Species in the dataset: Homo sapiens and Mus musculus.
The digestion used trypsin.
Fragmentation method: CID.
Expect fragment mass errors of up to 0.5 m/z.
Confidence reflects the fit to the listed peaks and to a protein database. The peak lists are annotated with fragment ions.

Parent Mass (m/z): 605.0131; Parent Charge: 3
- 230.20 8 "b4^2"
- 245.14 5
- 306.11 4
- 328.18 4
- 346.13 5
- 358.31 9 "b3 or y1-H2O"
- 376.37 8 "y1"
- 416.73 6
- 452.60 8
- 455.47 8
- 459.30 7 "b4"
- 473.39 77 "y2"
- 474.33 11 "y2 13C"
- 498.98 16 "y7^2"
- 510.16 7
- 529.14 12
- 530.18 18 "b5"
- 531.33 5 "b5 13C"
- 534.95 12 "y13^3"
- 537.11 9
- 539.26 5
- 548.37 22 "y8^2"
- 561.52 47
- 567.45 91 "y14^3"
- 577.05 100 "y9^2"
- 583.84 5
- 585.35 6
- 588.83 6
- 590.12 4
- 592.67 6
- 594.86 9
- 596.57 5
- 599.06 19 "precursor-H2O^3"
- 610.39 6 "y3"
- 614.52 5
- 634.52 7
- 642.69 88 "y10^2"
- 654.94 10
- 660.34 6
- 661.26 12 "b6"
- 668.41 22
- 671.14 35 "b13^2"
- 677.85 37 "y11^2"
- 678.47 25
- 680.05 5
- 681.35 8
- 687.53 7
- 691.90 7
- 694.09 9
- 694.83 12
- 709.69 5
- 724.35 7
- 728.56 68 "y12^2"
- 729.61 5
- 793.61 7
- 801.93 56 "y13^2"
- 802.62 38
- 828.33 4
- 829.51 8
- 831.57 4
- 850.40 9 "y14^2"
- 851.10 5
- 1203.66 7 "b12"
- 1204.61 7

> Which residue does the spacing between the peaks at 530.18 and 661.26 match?
The match is methionine (M): gap 131.08, residue mass 131.04.

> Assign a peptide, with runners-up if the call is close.
LPFTAMGVSSVIHPK[+229.1629]
Match confidence: very high, 99%
Other candidates: none

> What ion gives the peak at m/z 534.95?
mz=534.95; ion=y13^3; description=the last 13 residues (FTAMGVSSVIHPK), charge 3+

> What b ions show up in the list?
b4, b5, b6, b12 and b13.

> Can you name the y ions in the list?
y1, y2, y3, y7, y8, y9, y10, y11, y12, y13 and y14.